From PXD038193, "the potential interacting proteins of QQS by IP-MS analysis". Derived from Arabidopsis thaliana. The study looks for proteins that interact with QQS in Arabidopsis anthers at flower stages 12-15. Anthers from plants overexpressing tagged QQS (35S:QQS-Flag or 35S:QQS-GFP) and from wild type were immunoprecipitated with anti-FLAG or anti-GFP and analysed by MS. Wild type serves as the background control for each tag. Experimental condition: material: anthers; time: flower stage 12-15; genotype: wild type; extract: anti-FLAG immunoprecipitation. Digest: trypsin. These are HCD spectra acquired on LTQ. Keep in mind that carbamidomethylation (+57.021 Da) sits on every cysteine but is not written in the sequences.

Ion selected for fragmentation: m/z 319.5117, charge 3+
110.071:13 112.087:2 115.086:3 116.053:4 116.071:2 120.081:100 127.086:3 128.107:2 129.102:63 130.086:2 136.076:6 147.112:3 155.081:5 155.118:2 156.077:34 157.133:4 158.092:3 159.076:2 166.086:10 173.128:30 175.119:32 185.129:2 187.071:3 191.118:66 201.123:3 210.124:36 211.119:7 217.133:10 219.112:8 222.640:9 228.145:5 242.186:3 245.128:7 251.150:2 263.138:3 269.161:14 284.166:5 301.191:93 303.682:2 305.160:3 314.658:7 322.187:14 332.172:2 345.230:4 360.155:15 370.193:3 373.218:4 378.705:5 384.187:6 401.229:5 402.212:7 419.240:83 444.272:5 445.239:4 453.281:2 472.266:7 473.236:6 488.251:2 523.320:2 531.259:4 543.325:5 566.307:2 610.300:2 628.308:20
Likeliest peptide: SLKPFDLH
How sure: 0.99
Runners-up: none
Calculated monoisotopic mass: 955.5127 Da
Matched intensity: 33%
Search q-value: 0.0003
Measured neutral mass: 955.513 Da
Assigned peaks: immonium F at 120.081, y1+ at 156.077, a2+ at 173.128, y5+ at 628.308, int PFD at 360.155, y2+ at 269.161, immonium H at 110.071, y5++ at 314.658, int PFDL at 473.236, y3+ at 384.187, y6++ at 378.705, b7++ at 401.229, y4+ at 531.259, b2+ at 201.123, y6-NH3++ at 370.193, y2-H2O+ at 251.150, int KPFD at 488.251, y5-H2O+ at 610.300